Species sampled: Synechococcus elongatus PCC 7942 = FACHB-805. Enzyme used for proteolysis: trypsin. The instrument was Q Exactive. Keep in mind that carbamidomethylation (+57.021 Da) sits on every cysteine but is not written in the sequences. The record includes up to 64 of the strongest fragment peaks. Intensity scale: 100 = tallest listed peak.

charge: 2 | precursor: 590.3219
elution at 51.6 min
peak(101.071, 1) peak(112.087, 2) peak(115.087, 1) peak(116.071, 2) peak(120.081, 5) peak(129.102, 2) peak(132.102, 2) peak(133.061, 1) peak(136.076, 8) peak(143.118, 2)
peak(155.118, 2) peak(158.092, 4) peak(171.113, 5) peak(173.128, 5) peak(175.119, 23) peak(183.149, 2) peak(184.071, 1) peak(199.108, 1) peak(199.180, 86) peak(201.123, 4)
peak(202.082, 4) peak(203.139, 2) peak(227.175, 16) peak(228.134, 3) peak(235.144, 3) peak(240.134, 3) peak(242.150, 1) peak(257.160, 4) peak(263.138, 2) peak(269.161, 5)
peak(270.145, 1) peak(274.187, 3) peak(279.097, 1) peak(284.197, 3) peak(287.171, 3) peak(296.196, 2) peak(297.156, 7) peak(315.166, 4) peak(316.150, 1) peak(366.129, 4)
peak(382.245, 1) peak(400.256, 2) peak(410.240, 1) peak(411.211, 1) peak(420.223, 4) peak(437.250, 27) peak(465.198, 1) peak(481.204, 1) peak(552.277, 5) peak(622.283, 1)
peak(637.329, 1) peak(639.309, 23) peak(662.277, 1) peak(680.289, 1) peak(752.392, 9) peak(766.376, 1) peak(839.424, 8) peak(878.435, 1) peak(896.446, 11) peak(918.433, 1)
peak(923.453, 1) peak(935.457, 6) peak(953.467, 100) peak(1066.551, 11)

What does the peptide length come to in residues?
The peptide is 11 residues long.

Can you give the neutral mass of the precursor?
1178.629 Da, from (m/z − 1.00728) × 2.

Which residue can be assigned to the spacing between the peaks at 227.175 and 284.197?
Here the gap is 57.022, a match for glycine (G) with its residue mass of 57.021.

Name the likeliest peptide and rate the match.
1. LLGGSISDYVR [firm, 99%]

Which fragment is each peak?
y1 at 175.119 | y2 at 274.187 | y3 at 437.250 | y4 at 552.277 | y5 at 639.309 | y6 at 752.392 | y7 at 839.424 | y8 at 896.446 | y9 at 953.467 | y10 at 1066.551 | b2 at 227.175 | b3 at 284.197 | y1-NH3 at 158.092 | y2-NH3 at 257.160 | y5-NH3 at 622.283 | y7-H2O^2 at 411.211 | y8-H2O at 878.435 | y9-H2O at 935.457 | b5-H2O at 410.240 | a2 at 199.180 | internal LG-CO at 143.118 | internal LG at 171.113 | internal SI-CO at 173.128 | internal GGS-H2O at 184.071 | internal SI at 201.123 | internal GGS at 202.082 | internal LGG at 228.134 | internal YV-CO at 235.144 | internal YV at 263.138 | internal DY at 279.097 | internal LGGS at 315.166 | internal ISD at 316.150 | internal SDY at 366.129 | internal SDYV at 465.198 | Imm-R-NH3 at 112.087 | Imm-Y at 136.076